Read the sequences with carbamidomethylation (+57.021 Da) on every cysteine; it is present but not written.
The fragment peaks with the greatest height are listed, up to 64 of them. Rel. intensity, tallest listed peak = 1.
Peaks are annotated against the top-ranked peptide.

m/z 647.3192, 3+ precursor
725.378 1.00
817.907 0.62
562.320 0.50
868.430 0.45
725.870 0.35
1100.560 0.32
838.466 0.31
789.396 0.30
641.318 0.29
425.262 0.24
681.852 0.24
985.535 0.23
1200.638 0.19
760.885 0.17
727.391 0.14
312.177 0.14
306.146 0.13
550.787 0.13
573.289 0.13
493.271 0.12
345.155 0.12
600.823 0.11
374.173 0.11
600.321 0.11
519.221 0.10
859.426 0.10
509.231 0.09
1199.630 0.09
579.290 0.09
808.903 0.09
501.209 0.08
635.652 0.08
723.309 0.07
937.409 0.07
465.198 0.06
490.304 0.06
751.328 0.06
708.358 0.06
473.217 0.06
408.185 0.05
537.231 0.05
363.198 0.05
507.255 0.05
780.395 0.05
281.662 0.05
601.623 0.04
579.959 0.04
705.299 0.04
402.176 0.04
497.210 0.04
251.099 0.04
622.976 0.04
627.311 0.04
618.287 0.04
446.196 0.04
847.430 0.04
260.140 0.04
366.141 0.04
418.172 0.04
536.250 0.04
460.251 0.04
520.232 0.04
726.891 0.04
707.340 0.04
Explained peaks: [(312.18, "y2"), (425.26, "y3"), (562.32, "y4"), (281.66, "y4++"), (725.38, "y5"), (363.20, "y5++"), (838.47, "y6"), (985.54, "y7"), (493.27, "y7++"), (1100.56, "y8"), (550.79, "y8++"), (1199.63, "y9"), (600.32, "y9++"), (681.85, "y10++"), (760.89, "y12++"), (789.40, "y13++"), (817.91, "y14++"), (868.43, "y15++"), (579.29, "y15+++"), (306.15, "b3"), (708.36, "y5-NH3"), (780.40, "y13-H2O++"), (808.90, "y14-H2O++"), (859.43, "y15-H2O++"), (345.16, "b4-H2O"), (402.18, "b5-H2O"), (473.22, "b6-H2O"), (723.31, "b8-H2O"), (937.41, "b10-H2O"), (641.32, "parent-H2O+++"), (465.20, "internal SYVD"), (600.82, "y9++ iso1")]
Candidates:
* GFTGGASYVDFLYHLHR (very strong)
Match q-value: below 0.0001
Precursor neutral mass: 1938.936 Da

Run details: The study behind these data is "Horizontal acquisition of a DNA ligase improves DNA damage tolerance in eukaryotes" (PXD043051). The analysed material came from Adineta vaga. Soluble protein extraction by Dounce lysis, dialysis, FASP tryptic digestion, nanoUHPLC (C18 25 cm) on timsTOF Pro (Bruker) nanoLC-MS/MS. Sample conditions: material: whole animal soluble protein extract. Protease used: trypsin. MS used: timsTOF Pro.